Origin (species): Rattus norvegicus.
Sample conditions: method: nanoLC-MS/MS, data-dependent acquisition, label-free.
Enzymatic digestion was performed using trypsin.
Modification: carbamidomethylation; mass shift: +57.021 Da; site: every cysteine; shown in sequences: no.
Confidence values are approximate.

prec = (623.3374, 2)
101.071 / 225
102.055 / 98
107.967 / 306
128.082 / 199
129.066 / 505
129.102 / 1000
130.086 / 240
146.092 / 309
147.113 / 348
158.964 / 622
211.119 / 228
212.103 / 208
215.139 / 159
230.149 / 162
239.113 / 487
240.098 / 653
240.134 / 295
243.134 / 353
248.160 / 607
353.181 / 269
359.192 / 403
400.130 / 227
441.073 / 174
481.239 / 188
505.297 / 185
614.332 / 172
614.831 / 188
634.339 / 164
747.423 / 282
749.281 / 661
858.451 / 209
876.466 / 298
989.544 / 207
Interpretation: QQLELEKETK [confident, 99%]
PTMs: none
Monoisotopic mass: 1244.6612 Da
Precursor error: -0.8 ppm
Organism: Rattus norvegicus
Measured neutral mass: 1244.660 Da
Peak identities: 129.102 -> y1-H2O | 240.098 -> b2-NH3 | 248.160 -> y2 | 239.113 -> b2-H2O | 359.192 -> y3-H2O | 243.134 -> int LE | 147.113 -> y1 | 876.466 -> y7 | 747.423 -> y6 | 353.181 -> b3-NH3 | 130.086 -> y1-NH3 | 101.071 -> a1 | 858.451 -> y7-H2O | 989.544 -> y8 | 614.831 -> parent-H2O 2+ 13C | 481.239 -> b4-H2O | 505.297 -> y4 | 614.332 -> parent-H2O 2+ | 634.339 -> y5 | 230.149 -> y2-H2O | 215.139 -> int LE-CO | 102.055 -> Imm-E